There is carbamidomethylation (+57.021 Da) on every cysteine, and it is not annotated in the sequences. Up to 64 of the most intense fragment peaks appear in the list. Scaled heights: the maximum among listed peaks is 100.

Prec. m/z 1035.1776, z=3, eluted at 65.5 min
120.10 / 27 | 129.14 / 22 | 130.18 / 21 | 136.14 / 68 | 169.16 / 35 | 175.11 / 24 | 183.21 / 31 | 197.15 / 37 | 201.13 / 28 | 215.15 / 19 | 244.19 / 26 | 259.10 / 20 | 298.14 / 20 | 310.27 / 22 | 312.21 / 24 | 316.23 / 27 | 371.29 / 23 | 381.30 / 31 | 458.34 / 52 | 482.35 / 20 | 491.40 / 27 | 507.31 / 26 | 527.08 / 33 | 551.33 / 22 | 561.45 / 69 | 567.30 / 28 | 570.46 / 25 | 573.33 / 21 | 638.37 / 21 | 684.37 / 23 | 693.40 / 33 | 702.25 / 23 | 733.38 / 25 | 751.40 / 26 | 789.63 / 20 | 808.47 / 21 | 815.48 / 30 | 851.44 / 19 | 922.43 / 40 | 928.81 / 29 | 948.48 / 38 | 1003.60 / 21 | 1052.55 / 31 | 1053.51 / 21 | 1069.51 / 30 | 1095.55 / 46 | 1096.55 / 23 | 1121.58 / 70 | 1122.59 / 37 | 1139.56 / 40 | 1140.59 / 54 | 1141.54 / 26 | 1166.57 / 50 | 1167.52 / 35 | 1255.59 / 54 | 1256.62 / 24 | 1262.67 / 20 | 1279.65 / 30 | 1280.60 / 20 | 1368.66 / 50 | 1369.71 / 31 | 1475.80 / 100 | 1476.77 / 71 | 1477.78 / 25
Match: unassigned

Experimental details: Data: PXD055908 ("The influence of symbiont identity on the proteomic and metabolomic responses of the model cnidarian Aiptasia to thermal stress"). The origin of the sample is Exaiptasia diaphana. The study asks how the identity of the dinoflagellate symbiont (native Breviolum minutum versus non-native Symbiodinium microadriaticum or Durusdinium trenchii) shapes the host proteome and metabolome response of the anemone Aiptasia to heat stress. Inoculated anemones were kept at control temperature or ramped to 32 °C, with 5 replicate jars per symbiont and temperature, and the host fraction was analysed. Experimental condition: material: host tissue fraction (symbionts removed). Peptides were produced with trypsin as the protease. Mass spectrometer: Orbitrap Fusion Lumos. Fragmentation method: HCD. Low-resolution MS/MS; allow 0.5 m/z on fragment masses.